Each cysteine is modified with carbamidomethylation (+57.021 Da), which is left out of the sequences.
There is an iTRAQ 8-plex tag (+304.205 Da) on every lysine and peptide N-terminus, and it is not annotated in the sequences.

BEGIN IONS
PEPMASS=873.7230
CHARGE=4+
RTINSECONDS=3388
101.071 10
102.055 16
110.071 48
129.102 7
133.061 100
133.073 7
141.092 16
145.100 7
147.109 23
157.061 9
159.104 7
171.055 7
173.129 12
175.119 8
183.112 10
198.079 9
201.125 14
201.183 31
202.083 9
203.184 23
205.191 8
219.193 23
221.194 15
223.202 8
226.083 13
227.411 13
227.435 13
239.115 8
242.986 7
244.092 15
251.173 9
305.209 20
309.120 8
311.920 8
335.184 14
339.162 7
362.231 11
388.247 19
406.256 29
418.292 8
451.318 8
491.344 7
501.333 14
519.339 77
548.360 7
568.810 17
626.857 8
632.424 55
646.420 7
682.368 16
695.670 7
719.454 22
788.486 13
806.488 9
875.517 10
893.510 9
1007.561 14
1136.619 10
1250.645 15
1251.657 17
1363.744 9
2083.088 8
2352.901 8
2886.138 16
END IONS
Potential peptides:
1. TLISSSNENLVQNLKETLHTAQETVN: fairly confident, 90%
Monoisotopic mass: 3490.8729 Da
Backbone bonds with an ion: 11 of 25
Stretches of unproven order: V11-V25
Peak annotations: 133.06 [y1+], 406.26 [b1+], 519.34 [b2+], 632.42 [b3+], 719.45 [b4+], 806.49 [b5+], 893.51 [b6+], 1007.56 [b7+], 1136.62 [b8+], 1250.65 [b9+], 1363.74 [b10+], 501.33 [b2-H2O+], 788.49 [b5-H2O+], 875.52 [b6-H2O+], 491.34 [a2+], 226.08 [internal-NE-H2O], 239.12 [internal-HT], 244.09 [internal-NE], 101.07 [immonium Q], 102.06 [immonium E], 110.07 [immonium H], 305.21 [intact tag], 1251.66 [b9+ isotope]

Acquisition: The analysed material came from Capra hircus. Conditions of this sample: strain: Anhui white goat; material: ovary; itraq mix: prepubertal and pubertal ovaries. Digestion was done with trypsin. MS/MS acquired on Q Exactive HF.